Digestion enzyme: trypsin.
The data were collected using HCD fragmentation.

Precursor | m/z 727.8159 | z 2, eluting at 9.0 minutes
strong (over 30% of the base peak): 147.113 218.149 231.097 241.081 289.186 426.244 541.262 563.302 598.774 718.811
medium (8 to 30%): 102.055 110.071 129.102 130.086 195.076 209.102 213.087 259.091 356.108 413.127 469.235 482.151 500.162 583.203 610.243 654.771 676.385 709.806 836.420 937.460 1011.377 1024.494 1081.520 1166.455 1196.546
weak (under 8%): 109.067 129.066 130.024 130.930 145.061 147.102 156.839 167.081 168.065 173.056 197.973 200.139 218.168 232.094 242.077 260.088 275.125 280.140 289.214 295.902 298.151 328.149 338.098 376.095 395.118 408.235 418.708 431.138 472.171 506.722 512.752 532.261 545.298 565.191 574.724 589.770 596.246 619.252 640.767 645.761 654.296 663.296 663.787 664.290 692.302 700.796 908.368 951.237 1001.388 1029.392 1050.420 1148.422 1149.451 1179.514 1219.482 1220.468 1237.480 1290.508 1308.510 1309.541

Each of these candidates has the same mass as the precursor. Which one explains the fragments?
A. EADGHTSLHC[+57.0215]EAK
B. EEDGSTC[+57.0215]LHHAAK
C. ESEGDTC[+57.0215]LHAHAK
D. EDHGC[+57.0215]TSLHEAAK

The answer is EEDGSTC[+57.0215]LHHAAK, option B.

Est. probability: 90%
Peaks accounted for: 718.811: precursor-H2O++, 426.244: y4, 241.081: b2-H2O, 541.262: y10++, 218.149: y2, 289.186: y3, 147.113: y1, 598.774: y11++, 563.302: y5, 231.097: a2, 129.102: y1-H2O, 937.460: y8, 356.108: b3-H2O, 1196.546: y11, 676.385: y6, 836.420: y7, 130.086: y1-NH3, 413.127: b4-H2O, 1081.520: y10, 209.102: internal-HA, 259.091: b2, 110.071: imm. H, 1024.494: y9, 654.771: b12++, 102.055: a1, 1011.377: b9-H2O, 610.243: b11-H2O++, 500.162: b5-H2O, 469.235: y8++, 1166.455: b10, 645.761: b12-H2O++, 408.235: y4-H2O, 275.125: internal-HH, 1029.392: b9, 589.770: y11-H2O++, 1308.510: b12, 1237.480: b11, 663.296: y12++, 512.752: y9++, 242.077: internal-DGS-H2O, 1290.508: b12-H2O, 200.139: y2-H2O, 532.261: y10-H2O++, 145.061: internal-GS, 418.708: y7++, 574.724: b10-H2O++, 654.296: y12-H2O++, 1219.482: b11-H2O, 1179.514: y11-NH3, 280.140: internal-HAA, 431.138: b4, 619.252: b11++, 260.088: internal-DGS, 173.056: internal-DG